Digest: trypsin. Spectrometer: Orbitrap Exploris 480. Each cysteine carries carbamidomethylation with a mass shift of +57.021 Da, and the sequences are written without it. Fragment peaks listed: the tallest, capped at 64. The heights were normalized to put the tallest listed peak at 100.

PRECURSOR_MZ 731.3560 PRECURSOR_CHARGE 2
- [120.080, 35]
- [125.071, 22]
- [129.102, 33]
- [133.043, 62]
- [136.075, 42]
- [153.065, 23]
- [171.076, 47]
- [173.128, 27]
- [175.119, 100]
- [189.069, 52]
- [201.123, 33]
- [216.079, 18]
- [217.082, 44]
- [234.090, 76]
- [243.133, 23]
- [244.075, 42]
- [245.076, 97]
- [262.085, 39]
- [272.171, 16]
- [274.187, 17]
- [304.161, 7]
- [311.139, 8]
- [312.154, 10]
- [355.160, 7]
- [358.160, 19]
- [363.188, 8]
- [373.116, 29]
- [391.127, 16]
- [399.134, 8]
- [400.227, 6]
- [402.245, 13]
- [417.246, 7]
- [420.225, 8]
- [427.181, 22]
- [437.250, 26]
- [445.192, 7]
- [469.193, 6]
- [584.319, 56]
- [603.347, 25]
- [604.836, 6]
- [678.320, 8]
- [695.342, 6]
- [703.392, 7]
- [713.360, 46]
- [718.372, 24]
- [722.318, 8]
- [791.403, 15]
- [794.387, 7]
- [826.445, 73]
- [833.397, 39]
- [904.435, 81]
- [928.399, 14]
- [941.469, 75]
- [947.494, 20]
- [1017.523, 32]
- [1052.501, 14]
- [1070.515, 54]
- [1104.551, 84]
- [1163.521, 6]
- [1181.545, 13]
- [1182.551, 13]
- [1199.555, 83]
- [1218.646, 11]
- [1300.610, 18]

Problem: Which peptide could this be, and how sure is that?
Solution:
  DEISLADDSVLER (0.99)

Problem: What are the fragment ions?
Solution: y1 175.119 | a2 217.082 | b2 245.076 | y2 304.161 | b3 358.160 | y3 417.246 | b4-H2O 427.181 | b4 445.192 | y5 603.347 | y6 718.372 | y7 833.397 | y8 904.435 | y9 1017.523 | y10 1104.551

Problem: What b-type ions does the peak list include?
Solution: b2, b3 and b4.